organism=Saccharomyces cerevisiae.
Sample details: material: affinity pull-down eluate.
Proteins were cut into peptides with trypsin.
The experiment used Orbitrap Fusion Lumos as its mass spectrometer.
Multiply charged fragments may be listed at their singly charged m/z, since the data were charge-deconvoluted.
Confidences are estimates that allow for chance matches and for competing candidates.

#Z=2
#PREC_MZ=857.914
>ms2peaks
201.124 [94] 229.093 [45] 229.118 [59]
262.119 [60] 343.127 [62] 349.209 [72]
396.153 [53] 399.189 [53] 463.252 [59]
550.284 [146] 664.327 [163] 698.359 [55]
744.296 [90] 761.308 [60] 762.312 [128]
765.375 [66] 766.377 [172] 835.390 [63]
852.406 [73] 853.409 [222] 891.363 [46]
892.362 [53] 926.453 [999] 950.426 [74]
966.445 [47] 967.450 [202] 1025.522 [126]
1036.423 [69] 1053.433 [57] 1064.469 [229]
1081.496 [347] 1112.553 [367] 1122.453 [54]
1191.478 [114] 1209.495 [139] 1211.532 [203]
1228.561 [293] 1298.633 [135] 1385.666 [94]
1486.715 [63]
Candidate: EVTSWSVPMHSAIDR
Confidence: secure, 99%
Modifications: none; Elemental formula: C74H115N21O24S; Monoisotopic mass: 1713.8145 Da; Intensity explained: 37%; Cleavages seen: 7 of 14; Taxon: Saccharomyces cerevisiae
Assigned peaks: y6 (698.359) | y8 (926.453) | y9 (1025.522) | y10 (1112.553) | y11 (1298.633) | y12 (1385.666) | y13 (1486.715) | b2 (229.118) | b4-H2O (399.189) | a2 (201.124)